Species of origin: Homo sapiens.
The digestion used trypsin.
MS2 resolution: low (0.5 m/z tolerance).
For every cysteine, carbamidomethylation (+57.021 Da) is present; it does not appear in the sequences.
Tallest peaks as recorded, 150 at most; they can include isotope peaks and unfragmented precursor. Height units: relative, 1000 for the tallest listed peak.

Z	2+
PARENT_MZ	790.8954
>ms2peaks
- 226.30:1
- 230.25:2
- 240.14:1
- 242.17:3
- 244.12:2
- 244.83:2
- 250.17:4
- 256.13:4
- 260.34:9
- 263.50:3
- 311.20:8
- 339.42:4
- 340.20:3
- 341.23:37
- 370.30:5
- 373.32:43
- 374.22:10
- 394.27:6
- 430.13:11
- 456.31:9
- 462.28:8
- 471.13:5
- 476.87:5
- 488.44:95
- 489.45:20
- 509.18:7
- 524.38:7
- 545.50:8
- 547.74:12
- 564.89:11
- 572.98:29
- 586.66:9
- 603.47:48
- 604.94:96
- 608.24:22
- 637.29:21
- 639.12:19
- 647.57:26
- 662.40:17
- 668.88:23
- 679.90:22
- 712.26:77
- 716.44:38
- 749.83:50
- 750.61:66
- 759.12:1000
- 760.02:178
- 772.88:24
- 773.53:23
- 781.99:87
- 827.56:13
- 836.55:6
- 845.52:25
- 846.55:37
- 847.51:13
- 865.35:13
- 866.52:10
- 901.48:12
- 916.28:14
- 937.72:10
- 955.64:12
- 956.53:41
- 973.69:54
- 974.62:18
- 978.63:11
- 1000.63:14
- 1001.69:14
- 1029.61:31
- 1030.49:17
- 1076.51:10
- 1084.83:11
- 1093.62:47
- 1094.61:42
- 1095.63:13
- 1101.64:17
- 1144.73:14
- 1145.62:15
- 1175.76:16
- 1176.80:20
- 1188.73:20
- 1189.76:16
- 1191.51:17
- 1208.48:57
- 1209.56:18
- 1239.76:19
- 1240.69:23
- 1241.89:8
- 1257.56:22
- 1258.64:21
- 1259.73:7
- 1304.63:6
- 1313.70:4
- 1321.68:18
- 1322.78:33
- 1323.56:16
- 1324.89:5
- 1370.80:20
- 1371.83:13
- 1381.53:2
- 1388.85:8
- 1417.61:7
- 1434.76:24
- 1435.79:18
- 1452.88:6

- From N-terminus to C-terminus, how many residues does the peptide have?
  Length: 14 residues.

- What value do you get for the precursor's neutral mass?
  Taking the proton mass 1.00728 off the m/z and then multiplying by 2 gives 1579.776 Da.

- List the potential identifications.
  TGSM(ox)SKQELDDILK
Match confidence: probable, 90%
Other possibilities: SGSM(ox)TKQELDDILK [outside chance, 5%]

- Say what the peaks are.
  y3: 373.32
y3 M+1: 374.22
y4: 488.44
y4 M+1: 489.45
y5: 603.47
b11(2+): 604.94
b6: 608.24
y12(2+): 712.26
y6: 716.44
precursor-H2O(2+): 781.99
y7: 845.52
y8-NH3: 956.53
y8: 973.69
y8 M+1: 974.62
b10: 1093.62
b11: 1208.48
b11 M+1: 1209.56
b13: 1434.76
b13 M+1: 1435.79

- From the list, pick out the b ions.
  b6, b10, b11 and b13.

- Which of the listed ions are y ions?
  y3, y4, y5, y6, y7, y8 and y12.

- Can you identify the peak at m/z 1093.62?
  For m/z 1093.62, the assignment is b10: the first 10 residues (TGSMSKQELD), charge 1+.